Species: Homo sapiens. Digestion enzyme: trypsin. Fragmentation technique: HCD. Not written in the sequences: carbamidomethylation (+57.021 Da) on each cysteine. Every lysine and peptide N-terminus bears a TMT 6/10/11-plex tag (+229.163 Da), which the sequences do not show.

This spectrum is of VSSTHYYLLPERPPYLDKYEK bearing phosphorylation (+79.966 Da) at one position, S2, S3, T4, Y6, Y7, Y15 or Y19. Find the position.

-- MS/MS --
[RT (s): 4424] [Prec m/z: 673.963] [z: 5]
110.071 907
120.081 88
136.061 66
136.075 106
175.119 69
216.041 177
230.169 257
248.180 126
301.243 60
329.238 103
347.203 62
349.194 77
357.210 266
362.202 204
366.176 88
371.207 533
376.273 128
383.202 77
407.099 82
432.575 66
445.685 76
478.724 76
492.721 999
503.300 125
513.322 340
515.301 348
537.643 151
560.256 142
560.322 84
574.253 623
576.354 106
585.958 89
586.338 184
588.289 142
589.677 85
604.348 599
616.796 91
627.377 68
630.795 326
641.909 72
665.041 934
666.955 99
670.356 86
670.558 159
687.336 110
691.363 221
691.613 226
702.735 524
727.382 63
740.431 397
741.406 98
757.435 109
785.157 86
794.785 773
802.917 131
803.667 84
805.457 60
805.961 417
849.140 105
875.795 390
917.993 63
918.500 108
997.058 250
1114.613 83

The ions b(6)^2 at 492.721 and y(15)^3 at 794.785 fit Y6 and not Y7. Ion evidence (b(5)^2 at 371.207, b(4) at 604.348 and y(16)^3 at 875.795) fits Y6, not T4. Agreement with b(5)^2 at 371.207, b(4) at 604.348 and y(16)^3 at 875.795 is found for Y6 but not for S3. Answer: Y6 (VSSTHY(ph)YLLPERPPYLDKYEK).

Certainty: fairly high, 95%
Could also be: VSSTHYY(ph)LLPERPPYLDKYEK (very low, 5%)
Annotation (best match): {"imm. H": 110.071, "imm. Y": 136.075, "imm. Y(ph)": 216.041, "tag ion": 230.169, "a(1)": 301.243, "b(1)": 329.238, "b(5)-18^2": 362.202, "b(5)^2": 371.207, "y(1)": 376.273, "int(PER)": 383.202, "int(Y(ph)Y)": 407.099, "b(6)^2": 492.721, "b(3)": 503.300, "y(4)^2": 513.322, "y(9)^3": 537.643, "b(7)^2": 574.253, "a(4)": 576.354, "b(12)^3": 585.958, "b(4)-18": 586.338, "y(10)^3": 589.677, "b(4)": 604.348, "y(6)^2": 627.377, "b(8)^2": 630.795, "y(12)^3": 665.041, "precursor-18^5": 670.356, "precursor-17^5": 670.558, "b(9)^2": 687.336, "y(13)^3": 702.735, "y(14)^3": 740.431, "b(5)": 741.406, "y(8)^2": 757.435, "y(15)^3": 794.785, "y(9)^2": 805.961, "y(16)^3": 875.795, "y(12)^2": 997.058}